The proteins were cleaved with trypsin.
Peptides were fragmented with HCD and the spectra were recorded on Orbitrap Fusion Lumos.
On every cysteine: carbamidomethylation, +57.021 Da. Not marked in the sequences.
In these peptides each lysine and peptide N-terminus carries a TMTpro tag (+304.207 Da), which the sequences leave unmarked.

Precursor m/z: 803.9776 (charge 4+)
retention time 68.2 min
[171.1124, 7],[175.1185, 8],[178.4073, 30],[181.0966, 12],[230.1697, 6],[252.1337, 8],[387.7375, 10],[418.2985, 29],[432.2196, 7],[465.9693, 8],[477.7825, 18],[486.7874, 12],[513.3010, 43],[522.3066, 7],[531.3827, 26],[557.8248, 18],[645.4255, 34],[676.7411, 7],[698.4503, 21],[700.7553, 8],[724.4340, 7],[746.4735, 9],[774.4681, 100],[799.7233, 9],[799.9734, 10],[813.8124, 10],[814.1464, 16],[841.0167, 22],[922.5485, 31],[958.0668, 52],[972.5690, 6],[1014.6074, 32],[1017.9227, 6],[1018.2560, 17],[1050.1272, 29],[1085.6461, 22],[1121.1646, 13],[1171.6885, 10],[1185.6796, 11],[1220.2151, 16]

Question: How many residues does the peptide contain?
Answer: It has 22 residues.

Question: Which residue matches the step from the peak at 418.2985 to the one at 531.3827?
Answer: The match is leucine or isoleucine (L/I): gap 113.0842, residue mass 113.0841.

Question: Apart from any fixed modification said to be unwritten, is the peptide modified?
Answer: The answer is no.

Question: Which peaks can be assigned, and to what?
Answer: 171.11 int. GL, 175.12 y1, 418.30 b1, 432.22 y4, 465.97 y7³⁺, 531.38 b2, 645.43 b3, 676.74 y13³⁺, 698.45 y7²⁺, 746.47 a4, 774.47 b4, 799.72 parent-NH3⁴⁺, 799.97 parent-NH3⁴⁺+i, 813.81 y18³⁺, 814.15 y18³⁺+i, 841.02 y10²⁺, 922.55 y11²⁺, 958.07 y12²⁺, 972.57 b6, 1014.61 y13²⁺, 1050.13 y14²⁺, 1085.65 y15²⁺, 1121.16 y16²⁺, 1171.69 y17²⁺, 1185.68 b9, 1220.22 y18²⁺

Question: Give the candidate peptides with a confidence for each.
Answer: IINEPTAAAIAYGLDKKVGAER
ID confidence: high, 99%

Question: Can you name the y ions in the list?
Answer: y1, y4, y7, y10, y11, y12, y13, y14, y15, y16, y17 and y18.

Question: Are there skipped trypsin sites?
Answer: n = 2; after K16 and K17.

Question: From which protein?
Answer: Heat shock cognate 71 kDa protein (HSPA8, P11142), residues 172 to 193.